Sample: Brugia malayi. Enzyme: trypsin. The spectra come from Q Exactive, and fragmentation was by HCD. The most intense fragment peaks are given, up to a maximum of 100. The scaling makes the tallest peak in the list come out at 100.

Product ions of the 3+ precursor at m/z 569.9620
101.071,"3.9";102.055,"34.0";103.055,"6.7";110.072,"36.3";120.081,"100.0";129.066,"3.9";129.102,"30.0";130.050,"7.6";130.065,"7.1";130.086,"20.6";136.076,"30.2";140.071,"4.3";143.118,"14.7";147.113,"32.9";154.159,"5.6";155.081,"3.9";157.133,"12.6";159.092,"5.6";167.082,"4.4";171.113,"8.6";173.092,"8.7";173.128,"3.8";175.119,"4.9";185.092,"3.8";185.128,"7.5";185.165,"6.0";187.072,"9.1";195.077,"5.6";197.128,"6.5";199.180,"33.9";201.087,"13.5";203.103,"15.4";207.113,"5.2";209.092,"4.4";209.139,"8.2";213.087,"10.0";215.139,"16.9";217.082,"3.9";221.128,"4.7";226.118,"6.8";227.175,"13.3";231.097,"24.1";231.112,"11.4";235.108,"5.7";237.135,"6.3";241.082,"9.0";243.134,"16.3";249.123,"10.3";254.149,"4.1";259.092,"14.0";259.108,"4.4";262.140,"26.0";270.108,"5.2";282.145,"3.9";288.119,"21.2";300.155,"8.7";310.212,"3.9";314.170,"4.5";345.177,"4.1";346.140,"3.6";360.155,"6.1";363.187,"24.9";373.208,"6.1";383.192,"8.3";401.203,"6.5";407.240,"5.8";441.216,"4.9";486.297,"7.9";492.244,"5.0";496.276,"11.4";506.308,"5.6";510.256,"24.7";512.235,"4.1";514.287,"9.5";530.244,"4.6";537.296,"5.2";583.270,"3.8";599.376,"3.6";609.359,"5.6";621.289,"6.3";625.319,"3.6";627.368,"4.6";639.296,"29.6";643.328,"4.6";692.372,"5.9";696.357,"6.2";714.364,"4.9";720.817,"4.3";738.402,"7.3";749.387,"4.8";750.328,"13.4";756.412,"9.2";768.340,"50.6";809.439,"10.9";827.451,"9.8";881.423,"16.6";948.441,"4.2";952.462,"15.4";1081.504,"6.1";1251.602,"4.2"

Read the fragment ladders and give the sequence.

For the precursor at m/z 569.9620 in charge state 3+, the neutral mass is 1706.864 Da.

The y series goes from the C-terminus, and its starting value is water plus a proton (19.018):
y1 147.113: +128.095 = K
y2 262.140: +115.027 = D
y3 363.187: +101.047 = T
y4 510.256: +147.069 = F
y5 639.296: +129.040 = E
y6 768.340: +129.044 = E
y7 881.423: +113.083 = L/I
y8 952.462: +71.039 = A
y9 1081.504: +129.042 = E
y11 1251.602: +170.098 = tentatively A + V, or G + L/I, order unknown
Gap from the last y ion to MH+: 456.27 = a gap that this step does not resolve

b series, N-terminal residue first, counted from a proton (1.007):
b2 227.175: +226.168 = possibly L/I + L/I
b? 514.287: +287.112 = tentatively T + W, order unknown
b? 627.368: +113.081 = L/I
b? 756.412: +129.044 = E
b? 827.451: +71.039 = A

The complement of y 1251.602 lies 230.10 from b 227.175: tentatively E + T, or M + V, order unknown
The complement of y 1251.602 lies 57.01 from b 514.287: G

Putting the steps together: <226.168><230.10>GLEALEEFTDK. This is not a full sequence. Each L may be isoleucine.

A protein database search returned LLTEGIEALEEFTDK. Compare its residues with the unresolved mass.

Gap 226.168 -> LL (226.168)
Gap 230.10 -> TE (230.090)
Calculated mass 1706.861 Da; observed 1706.864 Da.

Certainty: near certain, 99%
Fragment matches: {"102.06": "E immonium", "120.08": "F immonium", "129.10": "y1-H2O", "130.09": "y1-NH3", "143.12": "internal-GI-CO", "147.11": "y1", "157.13": "internal-AL-CO", "171.11": "internal-GI", "173.09": "y3-H2O^2", "185.13": "internal-AL", "187.07": "internal-EG", "197.13": "internal-LT-H2O", "199.18": "a2", "201.09": "internal-EA", "203.10": "internal-TE-CO", "213.09": "internal-TE-H2O", "215.14": "internal-LT", "217.08": "internal-TD", "221.13": "internal-FT-CO", "227.18": "b2", "231.10": "internal-TE", "231.11": "internal-FT-H2O", "241.08": "internal-EE-H2O", "243.13": "internal-IE", "249.12": "internal-FT", "259.09": "internal-EE", "262.14": "y2", "270.11": "internal-TEG-H2O", "282.15": "internal-EGI-H2O", "288.12": "internal-TEG", "300.16": "internal-EGI", "310.21": "b3-H2O", "314.17": "internal-IEA", "345.18": "y3-H2O", "363.19": "y3", "401.20": "internal-LTEG", "441.22": "y7^2", "492.24": "y4-H2O", "496.28": "b5-H2O", "510.26": "y4", "514.29": "b5", "599.38": "a6", "609.36": "b6-H2O", "621.29": "y5-H2O", "627.37": "b6", "639.30": "y5", "738.40": "b7-H2O", "750.33": "y6-H2O", "756.41": "b7", "768.34": "y6", "809.44": "b8-H2O", "827.45": "b8", "881.42": "y7", "952.46": "y8", "1081.50": "y9", "1251.60": "y11"}